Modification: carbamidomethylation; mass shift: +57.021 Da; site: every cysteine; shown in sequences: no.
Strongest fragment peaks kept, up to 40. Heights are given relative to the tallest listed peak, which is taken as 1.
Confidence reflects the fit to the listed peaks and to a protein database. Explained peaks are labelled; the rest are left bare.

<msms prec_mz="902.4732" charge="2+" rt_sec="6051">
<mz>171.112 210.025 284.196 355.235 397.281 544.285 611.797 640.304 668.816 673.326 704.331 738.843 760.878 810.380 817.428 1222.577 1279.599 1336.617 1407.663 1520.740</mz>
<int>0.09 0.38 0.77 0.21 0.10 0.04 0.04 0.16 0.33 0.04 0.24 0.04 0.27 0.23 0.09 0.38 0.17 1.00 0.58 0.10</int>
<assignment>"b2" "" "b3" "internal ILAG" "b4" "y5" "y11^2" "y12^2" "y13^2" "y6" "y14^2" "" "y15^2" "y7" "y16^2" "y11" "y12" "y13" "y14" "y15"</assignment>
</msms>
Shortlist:
  GIILAGGPESVHEANSPR	near certain
Mods: none | Theoretical neutral mass: 1802.9275 Da | Mass error: +2.4 ppm | Bond coverage: 9 of 17 | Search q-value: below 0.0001 | Protein match: GMP synthase [glutamine-hydrolyzing] (guaA, Q88P21) | Location: 53-70 | Organism: Pseudomonas putida | Observed mass: 1802.932 Da

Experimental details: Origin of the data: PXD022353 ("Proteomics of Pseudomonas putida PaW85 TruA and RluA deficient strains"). The sample is from Pseudomonas putida KT2440. The sample: strain: PaW85 (KT2440 isogenic); material: whole cells; genotype: truA deletion; medium: M9 glucose + casamino acids; time: mid-log phase. The protease here was trypsin. Instrument of acquisition: LTQ Orbitrap XL.